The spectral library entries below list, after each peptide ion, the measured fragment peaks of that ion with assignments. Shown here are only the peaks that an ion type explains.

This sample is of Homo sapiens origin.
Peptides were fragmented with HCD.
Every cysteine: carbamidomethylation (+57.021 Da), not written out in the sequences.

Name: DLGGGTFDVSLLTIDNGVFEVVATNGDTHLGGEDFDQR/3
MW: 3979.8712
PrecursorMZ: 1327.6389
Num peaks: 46
175.121 11 y1
201.125 16 a2
303.180 100 y2
483.225 27 b6-H2O
501.236 25 b6
565.278 29 y4
630.292 28 b7-H2O
648.302 17 b7
680.307 11 y5
745.322 23 b8-H2O
763.331 25 b8
831.373 13 y15^2
834.409 12 a9
844.387 34 b9-H2O
862.398 33 b9
866.890 22 y16^2
916.424 20 y17^2
923.392 43 y8
931.430 20 b10-H2O
949.432 12 b10
1036.469 23 y9
1044.507 15 b11-H2O
1062.525 11 b11
1104.016 11 y20^2
1104.523 20 y20^2 13C
1157.597 12 b12-H2O
1173.551 14 y10
1175.594 12 b12
1239.106 17 y23^2
1258.640 10 b13-H2O
1274.583 32 y11
1296.613 30 y24^2
1353.133 14 y25^2
1353.641 36 y25^2 13C
1395.163 16 y26-NH3^2
1403.667 44 y26^2
1446.653 17 y13
1451.704 11 y27-NH3^2
1460.204 34 y27^2
1516.741 14 y28^2
1551.781 12 y29-NH3^2
1560.268 33 y29^2
1661.723 14 y15
1732.774 26 y16
1831.838 17 y17
1832.830 21 y17 13C
Estimated confidence: near certain, 99%